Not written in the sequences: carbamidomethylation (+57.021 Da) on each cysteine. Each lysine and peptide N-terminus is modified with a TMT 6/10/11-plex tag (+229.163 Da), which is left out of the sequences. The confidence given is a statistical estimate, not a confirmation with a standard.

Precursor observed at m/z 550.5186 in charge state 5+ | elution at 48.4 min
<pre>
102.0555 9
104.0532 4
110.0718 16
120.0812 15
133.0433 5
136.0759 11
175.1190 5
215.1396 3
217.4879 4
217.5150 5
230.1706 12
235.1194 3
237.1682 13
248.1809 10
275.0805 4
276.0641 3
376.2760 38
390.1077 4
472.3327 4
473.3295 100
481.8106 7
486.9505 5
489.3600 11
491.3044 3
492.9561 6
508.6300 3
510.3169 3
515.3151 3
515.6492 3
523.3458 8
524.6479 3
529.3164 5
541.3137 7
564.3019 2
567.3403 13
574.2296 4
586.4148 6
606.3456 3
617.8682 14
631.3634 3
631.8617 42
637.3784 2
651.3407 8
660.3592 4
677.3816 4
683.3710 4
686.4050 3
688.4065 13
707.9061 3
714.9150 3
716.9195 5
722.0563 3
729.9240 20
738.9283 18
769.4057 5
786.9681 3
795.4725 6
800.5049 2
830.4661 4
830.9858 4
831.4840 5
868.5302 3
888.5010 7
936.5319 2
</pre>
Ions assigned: 376.2760 [y1+] | 473.3295 [y2+] | 237.1682 [y2++] | 586.4148 [y3+] | 481.8106 [b4++] | 510.3169 [b5++] | 567.3403 [b6++] | 631.8617 [b7++] | 688.4065 [b8++] | 738.9283 [b9++] | 795.4725 [b10++] | 830.9858 [b11++] | 888.5010 [b12++] | 729.9240 [b9-H2O++] | 215.1396 [internal-LT] | 275.0805 [internal-CN] | 276.0641 [internal-DC] | 390.1077 [internal-DCN] | 102.0555 [imm(E)] | 120.0812 [imm(F)] | 133.0433 [imm(C(cam))] | 230.1706 [cleaved tag] | 831.4840 [b11++ iso1]
Putative peptide: KFLDGNELTLADCNLLPK (99%)
Modified residues: only the fixed ones
Precursor mass error: +2.4 ppm
Matched intensity: 63%
Backbone bonds with an ion: 12 of 17
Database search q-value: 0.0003
Measured neutral mass: 2747.557 Da
Residues the ladder does not order: K1-D4, C13-L15

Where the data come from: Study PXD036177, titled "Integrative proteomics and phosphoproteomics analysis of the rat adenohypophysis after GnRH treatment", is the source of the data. Species of origin: Rattus norvegicus. Proteolysis: trypsin. Setup: Q Exactive HF, HCD.